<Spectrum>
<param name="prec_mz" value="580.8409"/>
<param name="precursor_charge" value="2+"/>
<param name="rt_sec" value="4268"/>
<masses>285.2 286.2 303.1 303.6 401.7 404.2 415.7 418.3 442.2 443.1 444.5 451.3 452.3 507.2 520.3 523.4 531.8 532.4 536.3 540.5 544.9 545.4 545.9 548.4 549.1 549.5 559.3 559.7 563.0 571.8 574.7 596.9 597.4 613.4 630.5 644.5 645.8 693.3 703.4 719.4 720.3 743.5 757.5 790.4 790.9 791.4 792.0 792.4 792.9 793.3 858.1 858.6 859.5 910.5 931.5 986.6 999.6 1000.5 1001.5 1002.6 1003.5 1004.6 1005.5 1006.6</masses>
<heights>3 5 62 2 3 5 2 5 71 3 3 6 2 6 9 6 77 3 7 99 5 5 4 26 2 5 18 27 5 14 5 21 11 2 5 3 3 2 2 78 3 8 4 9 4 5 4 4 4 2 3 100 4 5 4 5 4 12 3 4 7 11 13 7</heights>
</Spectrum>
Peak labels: b1 at 418.3, y4 at 442.2, y4 isotope at 443.1, parent-H2O++ at 571.8, b3 at 719.4, b3 isotope at 720.3, y6 at 743.5, b4 at 790.4, b6 at 986.6
Candidates:
- (tmtpro)-LWDAPVR	0.80
Precursor neutral mass: 1159.667 Da

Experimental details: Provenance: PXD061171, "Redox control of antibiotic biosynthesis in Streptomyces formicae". The sample comes from Streptomyces formicae. Conditions of this sample: material: whole-cell biomass; medium: SFM agar; time: 5 days growth. Protein cleavage by trypsin. The instrument was Orbitrap Eclipse, and the fragmentation method was CID. The fragment scans are low resolution (about ±0.5 m/z).